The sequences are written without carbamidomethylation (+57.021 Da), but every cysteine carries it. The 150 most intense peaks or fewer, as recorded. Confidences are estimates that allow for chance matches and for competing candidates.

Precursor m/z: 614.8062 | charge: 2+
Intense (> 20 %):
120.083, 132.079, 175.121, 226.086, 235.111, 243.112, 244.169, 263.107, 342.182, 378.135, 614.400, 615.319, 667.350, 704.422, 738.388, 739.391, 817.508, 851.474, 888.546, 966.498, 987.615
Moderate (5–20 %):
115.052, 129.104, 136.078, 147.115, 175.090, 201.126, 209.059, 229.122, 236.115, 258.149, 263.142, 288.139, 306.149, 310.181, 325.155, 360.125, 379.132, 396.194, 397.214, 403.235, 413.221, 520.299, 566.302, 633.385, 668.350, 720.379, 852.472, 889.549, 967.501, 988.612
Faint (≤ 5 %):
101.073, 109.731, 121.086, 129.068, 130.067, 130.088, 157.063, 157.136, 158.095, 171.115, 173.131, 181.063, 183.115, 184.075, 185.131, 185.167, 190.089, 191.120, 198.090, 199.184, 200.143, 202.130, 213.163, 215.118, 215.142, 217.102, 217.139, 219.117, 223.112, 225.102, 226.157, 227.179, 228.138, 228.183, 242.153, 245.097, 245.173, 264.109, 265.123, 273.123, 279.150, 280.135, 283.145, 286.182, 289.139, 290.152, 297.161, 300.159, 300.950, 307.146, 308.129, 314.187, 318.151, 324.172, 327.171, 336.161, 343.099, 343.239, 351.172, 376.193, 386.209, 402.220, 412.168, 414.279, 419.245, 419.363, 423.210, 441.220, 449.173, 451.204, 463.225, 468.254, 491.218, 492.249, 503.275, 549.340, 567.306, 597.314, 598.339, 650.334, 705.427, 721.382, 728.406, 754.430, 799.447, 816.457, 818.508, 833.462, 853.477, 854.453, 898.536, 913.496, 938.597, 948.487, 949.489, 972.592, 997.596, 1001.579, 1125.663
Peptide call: DFDIATYIDR (firm)
Elemental formula: C55H81N13O19; Calculated mass: 1227.5772 Da; Error: +16.8 ppm; From protein: 3-oxoacyl-[acyl-carrier-protein] synthase 2 (fabF, A0A1D2KUI8)
Peaks accounted for:
a2 235.111
y6 738.388
b3 378.135
b2 263.107
y5 667.350
y8 966.498
y1 175.121
y6 iso1 739.391
y7 851.474
imm(F) 120.083
int. DI-CO 201.126
y4 566.302
y8 iso1 967.501
y6-H2O 720.379
a2 iso1 236.115
y3 403.235
y7 iso1 852.472
y5 iso1 668.350
b3-H2O 360.125
int. DI 229.122
imm(Y) 136.078
y2 290.152
y7 iso2 853.477
b2 iso1 264.109
b2-H2O 245.097
a4 463.225
y8-H2O 948.487
b4 491.218
y6-H2O iso1 721.382
int. IA-CO 157.136
int. IA 185.131
y4 iso1 567.306
int. ATY-H2O 318.151
y2-NH3 273.123
int. DIA 300.159
y3-NH3 386.209
int. IAT 286.182
y8-H2O iso1 949.489
y7-H2O 833.462
y1-NH3 158.095
int. TY 265.123
imm(F) iso1 121.086
int. DI-CO iso1 202.130
int. ATY 336.161
int. FDI 376.193

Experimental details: Conditions of this sample: material: bacterial cells; medium: meat simulation medium; time: exponential growth phase. Protease used: trypsin. The fragmentation method was HCD, and the measurements were made on Q Exactive HF-X.